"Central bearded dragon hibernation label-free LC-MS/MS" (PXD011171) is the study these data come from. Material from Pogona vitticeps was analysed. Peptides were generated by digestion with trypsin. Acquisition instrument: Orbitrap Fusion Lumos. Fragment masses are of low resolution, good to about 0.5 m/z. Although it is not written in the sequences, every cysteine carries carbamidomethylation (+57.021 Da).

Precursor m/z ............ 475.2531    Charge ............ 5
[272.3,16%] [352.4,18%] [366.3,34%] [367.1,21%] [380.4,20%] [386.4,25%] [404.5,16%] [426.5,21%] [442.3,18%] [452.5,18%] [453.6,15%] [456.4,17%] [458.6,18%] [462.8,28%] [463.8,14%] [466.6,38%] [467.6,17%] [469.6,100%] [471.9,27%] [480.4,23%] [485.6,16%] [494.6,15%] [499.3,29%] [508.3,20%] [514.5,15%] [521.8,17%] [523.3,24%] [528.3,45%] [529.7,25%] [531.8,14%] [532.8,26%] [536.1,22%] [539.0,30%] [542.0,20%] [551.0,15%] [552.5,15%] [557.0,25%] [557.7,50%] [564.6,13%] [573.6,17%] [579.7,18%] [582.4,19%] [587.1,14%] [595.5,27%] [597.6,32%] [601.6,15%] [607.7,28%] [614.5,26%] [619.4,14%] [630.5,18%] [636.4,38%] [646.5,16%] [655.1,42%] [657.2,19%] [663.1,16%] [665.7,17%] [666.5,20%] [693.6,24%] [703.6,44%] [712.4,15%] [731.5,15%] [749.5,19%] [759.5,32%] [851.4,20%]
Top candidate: IRTKPYPWGDGNHTLLHNPR
P(correct): 0.99
Next best: none
Mods: none; Molecular formula: C107H162N34O28; Monoisotopic mass: 2371.2298 Da; Mass error: -0.3 ppm; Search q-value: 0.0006; From protein: Cytochrome c oxidase subunit 6A2, mitochondrial (COX6A2, A0A6J0UQL2); Species: Pogona vitticeps; Measured neutral mass: 2371.229 Da
Fragment matches: 272.3 y2+; 386.4 y3+; 523.3 y4+; 636.4 y5+; 749.5 y6+; 499.3 b4+; 759.5 b6+; 380.4 b6++; 521.8 b8++; 693.6 b12++; 731.5 y6-H2O+ or a6+